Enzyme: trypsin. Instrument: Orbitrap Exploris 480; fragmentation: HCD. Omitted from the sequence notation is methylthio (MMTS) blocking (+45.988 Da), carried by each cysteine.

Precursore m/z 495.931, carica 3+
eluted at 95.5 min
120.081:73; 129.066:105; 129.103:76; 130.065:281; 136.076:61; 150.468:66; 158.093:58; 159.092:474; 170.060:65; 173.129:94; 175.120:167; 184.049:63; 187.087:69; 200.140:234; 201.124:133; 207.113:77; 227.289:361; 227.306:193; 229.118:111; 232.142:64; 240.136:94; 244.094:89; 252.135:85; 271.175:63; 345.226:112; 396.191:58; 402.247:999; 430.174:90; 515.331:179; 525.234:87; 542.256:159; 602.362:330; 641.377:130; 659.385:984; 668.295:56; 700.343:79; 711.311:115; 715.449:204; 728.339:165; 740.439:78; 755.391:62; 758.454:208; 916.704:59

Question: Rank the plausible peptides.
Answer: AGGLNEWVGSIGLGR
Estimated confidence: 99%

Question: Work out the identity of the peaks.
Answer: b2 at 129.07 | a3 at 158.09 | imm. W at 159.09 | int SI-CO at 173.13 | y1 at 175.12 | int SI at 201.12 | y2 at 232.14 | int NE at 244.09 | y3 at 345.23 | b5-NH3 at 396.19 | y4 at 402.25 | int NEW at 430.17 | y5 at 515.33 | b6-NH3 at 525.23 | b6 at 542.26 | y6 at 602.36 | y7-H2O at 641.38 | y7 at 659.39 | a7 at 700.34 | b7-NH3 at 711.31 | b7 at 728.34 | y8-H2O at 740.44 | y8 at 758.45

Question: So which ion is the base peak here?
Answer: The ion y4 accounts for m/z 402.247: the last 4 residues (GLGR), charge 1+.

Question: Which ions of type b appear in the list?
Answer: b2, b6 and b7.

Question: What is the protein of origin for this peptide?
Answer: SAM domain-containing protein (AXX17_At3g11830, A0A178VAH4), residues 494 to 508; it is shared, with other genes numbering 5.